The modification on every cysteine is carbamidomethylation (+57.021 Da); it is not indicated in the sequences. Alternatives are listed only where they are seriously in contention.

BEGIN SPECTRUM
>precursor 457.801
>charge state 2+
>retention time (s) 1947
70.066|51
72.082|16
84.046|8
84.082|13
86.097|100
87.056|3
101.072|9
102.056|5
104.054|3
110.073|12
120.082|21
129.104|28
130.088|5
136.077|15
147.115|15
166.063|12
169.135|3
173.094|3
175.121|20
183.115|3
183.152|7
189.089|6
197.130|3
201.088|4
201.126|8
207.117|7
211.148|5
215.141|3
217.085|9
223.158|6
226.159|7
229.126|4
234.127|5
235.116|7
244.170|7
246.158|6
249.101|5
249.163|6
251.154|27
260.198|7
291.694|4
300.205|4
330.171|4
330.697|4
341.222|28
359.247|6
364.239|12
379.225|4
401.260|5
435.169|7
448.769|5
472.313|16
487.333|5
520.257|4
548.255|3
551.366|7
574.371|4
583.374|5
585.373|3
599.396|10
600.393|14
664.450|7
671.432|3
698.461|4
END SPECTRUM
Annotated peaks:
mz,ion
147.115,y1
244.170,y2
341.222,y3
551.366,y5
664.450,y6
401.260,y7(2+)
251.154,b2
364.239,b3
574.371,b5
671.432,b6
129.104,y1-18
130.088,y1-17
226.159,y2-18
223.158,a2
183.152,internal IP-28
211.148,internal IP
70.066,immonium P
84.082,immonium K-17
86.097,immonium L/I
110.073,immonium H
Top hit: IHIPLPPK
How sure: very high, 98%
Alternatives: none
Elemental formula: C45H75N11O9; Monoisotopic mass: 913.5749 Da; Intensity explained: 54%; Bonds covered: 6 of 7; Organism: Homo sapiens; Cleavage: one end was not made by the enzyme

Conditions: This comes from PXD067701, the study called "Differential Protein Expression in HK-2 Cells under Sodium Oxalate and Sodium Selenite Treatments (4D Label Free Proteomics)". The biological material was derived from Homo sapiens. Experimental condition: strain: HK-2; material: cells. Digest: trypsin. Fragmentation by HCD; spectra measured on Q Exactive.